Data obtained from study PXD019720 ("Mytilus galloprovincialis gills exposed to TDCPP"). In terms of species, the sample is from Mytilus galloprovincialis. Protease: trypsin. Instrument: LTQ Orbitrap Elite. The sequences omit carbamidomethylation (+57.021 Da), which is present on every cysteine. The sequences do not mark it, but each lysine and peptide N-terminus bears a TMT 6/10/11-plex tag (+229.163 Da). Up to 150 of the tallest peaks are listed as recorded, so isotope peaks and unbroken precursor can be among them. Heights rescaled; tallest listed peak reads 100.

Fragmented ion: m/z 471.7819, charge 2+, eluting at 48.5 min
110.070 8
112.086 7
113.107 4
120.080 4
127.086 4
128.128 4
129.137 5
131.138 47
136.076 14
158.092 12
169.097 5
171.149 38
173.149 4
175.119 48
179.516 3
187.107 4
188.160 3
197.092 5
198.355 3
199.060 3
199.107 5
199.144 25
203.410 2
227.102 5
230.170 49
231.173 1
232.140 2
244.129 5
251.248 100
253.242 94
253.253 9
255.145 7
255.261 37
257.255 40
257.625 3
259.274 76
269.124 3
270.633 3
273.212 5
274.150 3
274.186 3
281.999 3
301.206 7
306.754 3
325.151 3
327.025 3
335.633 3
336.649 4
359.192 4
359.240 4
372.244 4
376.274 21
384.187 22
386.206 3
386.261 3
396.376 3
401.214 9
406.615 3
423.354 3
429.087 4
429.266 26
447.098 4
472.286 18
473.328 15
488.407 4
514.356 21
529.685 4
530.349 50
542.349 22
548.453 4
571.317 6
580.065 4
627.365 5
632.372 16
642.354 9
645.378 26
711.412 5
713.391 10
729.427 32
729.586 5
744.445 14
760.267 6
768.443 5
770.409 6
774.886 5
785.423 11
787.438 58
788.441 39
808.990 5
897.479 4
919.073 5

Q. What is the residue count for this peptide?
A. Number of residues: 7.

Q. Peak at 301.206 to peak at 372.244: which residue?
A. Spacing 71.038 -> alanine (A), residue mass 71.037.

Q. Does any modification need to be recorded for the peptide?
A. No.

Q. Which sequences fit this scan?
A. AAGIPER
Confidence: probable, 90%

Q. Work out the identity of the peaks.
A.
intact tag 230.17
y1 175.12
reporter ion 131.14
b3 429.27
y3-NH3 384.19
b4 542.35
a4 514.36
y1-NH3 158.09
y3 401.21
y6 642.35
b1 301.21
imm. R-NH3 112.09
y5 571.32
reporter ion 129.14
a1 273.21
b6 768.44
reporter ion 128.13
b2 372.24
intact tag 13C 231.17

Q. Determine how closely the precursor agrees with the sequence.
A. That is an error of -0.5 ppm, since the calculated m/z is 471.7821.

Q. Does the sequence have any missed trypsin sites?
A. No site was missed.

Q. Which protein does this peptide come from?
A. Cilia- and flagella-associated protein 45 (MGAL_10B036346, A0A8B6F1W5), residues 537 to 543.

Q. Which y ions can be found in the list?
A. y1, y3, y5 and y6.